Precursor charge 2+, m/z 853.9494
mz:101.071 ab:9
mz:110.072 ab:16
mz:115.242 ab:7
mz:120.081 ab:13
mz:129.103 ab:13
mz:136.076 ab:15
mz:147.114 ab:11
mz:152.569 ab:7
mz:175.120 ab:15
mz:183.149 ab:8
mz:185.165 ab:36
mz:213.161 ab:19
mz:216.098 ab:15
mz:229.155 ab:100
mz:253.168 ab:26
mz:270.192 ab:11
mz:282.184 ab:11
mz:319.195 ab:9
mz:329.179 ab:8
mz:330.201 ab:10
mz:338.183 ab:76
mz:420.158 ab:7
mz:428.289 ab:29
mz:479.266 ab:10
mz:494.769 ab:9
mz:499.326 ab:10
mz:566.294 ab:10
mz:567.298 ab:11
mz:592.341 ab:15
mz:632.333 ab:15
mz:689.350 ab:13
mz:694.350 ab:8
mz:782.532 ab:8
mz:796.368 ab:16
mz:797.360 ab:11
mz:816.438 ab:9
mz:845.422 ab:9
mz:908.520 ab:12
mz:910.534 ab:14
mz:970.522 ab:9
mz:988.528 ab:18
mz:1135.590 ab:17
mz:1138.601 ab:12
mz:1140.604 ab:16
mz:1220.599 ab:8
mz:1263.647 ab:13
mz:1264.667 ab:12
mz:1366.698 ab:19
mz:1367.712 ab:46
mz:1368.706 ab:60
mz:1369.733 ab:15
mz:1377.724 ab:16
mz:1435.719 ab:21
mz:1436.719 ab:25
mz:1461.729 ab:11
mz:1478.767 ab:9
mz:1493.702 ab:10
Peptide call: VLEHLHSTAFQNTPL
Match probability: 99%
Next best: n/a
Mods: none | Precursor error: +3.2 ppm | Matched intensity: 44% | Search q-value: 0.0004 | Source protein: Cytochrome b-c1 complex subunit 1, mitochondrial (COR1, P07256) | Residues: 160-174 | Taxon: Saccharomyces cerevisiae | Neutral mass: 1705.884 Da | Peptide ends: one end was not made by the enzyme | Order not fixed by the main ion series: V1-L2, E3-H4, H6-S7, T8-A9, P14-L15
Annotation: imm. Q = 101.071, imm. H = 110.072, imm. F = 120.081, a2 = 185.165, b2 = 213.161, y2 = 229.155, y3 = 330.201, LHS internal = 338.183, b4 = 479.266, b9 2+ = 494.769, b5 = 592.341, b11 2+ = 632.333, b12 2+ = 689.350, b7 = 816.438, precursor-NH3 2+ = 845.422, b9-H2O = 970.522, b9 = 988.528, b10 = 1135.590, b11 = 1263.647, b13-NH3 = 1461.729, b13 = 1478.767

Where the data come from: The sample was obtained from Saccharomyces cerevisiae. Experimental condition: material: mitochondria; genotype: wild type; method: Orbitrap Exploris 480, DDA positive mode. Digested with trypsin. The spectra were recorded with HCD fragmentation.